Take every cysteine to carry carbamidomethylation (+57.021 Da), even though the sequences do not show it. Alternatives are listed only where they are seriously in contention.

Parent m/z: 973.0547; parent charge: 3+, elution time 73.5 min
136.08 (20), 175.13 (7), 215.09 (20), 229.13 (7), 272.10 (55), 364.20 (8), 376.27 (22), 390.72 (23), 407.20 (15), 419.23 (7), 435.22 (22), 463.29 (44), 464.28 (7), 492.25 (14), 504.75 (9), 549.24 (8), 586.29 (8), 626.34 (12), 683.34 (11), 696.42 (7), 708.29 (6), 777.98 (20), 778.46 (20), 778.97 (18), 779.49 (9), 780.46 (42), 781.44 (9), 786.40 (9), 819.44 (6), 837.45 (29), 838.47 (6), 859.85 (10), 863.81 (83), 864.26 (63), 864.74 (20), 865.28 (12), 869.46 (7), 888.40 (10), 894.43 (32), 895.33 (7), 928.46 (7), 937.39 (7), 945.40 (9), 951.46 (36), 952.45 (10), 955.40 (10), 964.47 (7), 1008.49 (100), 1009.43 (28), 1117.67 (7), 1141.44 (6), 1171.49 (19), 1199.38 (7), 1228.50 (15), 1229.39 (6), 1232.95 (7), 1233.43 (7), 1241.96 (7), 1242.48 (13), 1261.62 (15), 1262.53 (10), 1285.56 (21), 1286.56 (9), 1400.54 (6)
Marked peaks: y1 +R 175.13, y4 +GGS 376.27, y5 +S 463.29, y6 +Y 626.34, y7 +G 683.34, y8 +P 780.46, y8^2 390.72, y9 +G 837.45, y9^2 419.23, y10 +G 894.43, y11 +G 951.46, y12 +G 1008.49, y12^2 504.75, y13^2 +Y 586.29, y14 +G 1228.50, y15 +G 1285.56, y18^2 +GND 786.40, y19^2 +F 859.85, y20^2 +G 888.40, y21^2 +N 945.40, y25^2 1141.44, y28^2 +GGS 1242.48, b3 +[Carbamyl]-GGG 215.09, b4 +G 272.10, b5 +Y 435.22, b6 +G 492.25, b7 +G 549.24, b14 1199.38, b21^2 955.40, y9-H2O 819.44, y28-H2O^2 1232.95, a5 407.20, y13 or a14 1171.49, immonium Y 136.08, y5 13C 464.28, y8 13C 781.44, y9 13C 838.47, y10 13C 895.33, y11 13C 952.45, y12 13C 1009.43, y14 13C 1229.39, y15 13C 1286.56
Proposed peptide: [Carbamyl]-GGGGYGGSGDGYNGFGNDGGYGGGGPGYSGGSR 85%; or another sequence or form 15%
Modified residues: carbamylation on the N-terminus
Share of listed intensity explained: 68%
Taxon: Homo sapiens
Observed mass: 2916.142 Da
Order not shown by the fragments: G1-G3, G9-Y12, G16-D18, G30-S32

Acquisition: Sample origin: Homo sapiens. Digestion: trypsin. MS/MS on Orbitrap Fusion Lumos, fragmentation by HCD. Fragment m/z values are accurate only to about 0.5.